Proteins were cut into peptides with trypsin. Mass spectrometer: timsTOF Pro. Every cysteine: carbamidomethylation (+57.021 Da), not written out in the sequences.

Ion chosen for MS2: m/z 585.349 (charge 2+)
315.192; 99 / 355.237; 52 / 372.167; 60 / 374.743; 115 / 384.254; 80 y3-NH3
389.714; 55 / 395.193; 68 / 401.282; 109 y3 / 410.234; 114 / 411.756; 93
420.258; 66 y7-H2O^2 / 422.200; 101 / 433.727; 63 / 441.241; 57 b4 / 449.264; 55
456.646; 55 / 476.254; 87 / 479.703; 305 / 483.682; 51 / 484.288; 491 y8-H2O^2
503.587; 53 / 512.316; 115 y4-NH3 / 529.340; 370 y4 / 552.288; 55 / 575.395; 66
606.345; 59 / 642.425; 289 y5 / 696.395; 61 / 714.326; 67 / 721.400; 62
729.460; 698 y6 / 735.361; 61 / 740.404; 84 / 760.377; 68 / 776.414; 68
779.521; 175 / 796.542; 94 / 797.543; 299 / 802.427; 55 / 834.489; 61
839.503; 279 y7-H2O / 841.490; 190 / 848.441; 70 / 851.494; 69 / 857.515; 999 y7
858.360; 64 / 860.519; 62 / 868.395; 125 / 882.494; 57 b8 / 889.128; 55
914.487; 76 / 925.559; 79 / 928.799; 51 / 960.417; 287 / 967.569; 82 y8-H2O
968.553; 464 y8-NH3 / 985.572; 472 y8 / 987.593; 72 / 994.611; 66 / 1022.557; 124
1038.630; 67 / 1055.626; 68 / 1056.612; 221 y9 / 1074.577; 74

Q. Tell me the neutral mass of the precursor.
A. Computed: 1168.683 Da. Method: (m/z − 1.00728) × 2.

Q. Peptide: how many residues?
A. Number of residues: 10.

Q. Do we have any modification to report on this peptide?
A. No modification to report.

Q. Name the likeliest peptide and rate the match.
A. LAQQSLQLLR
Confidence in the match: 0.99
Runners-up: nothing close

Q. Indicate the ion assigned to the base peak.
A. m/z 857.515 is identified as y7, representing the last 7 residues (QSLQLLR), charge 1+.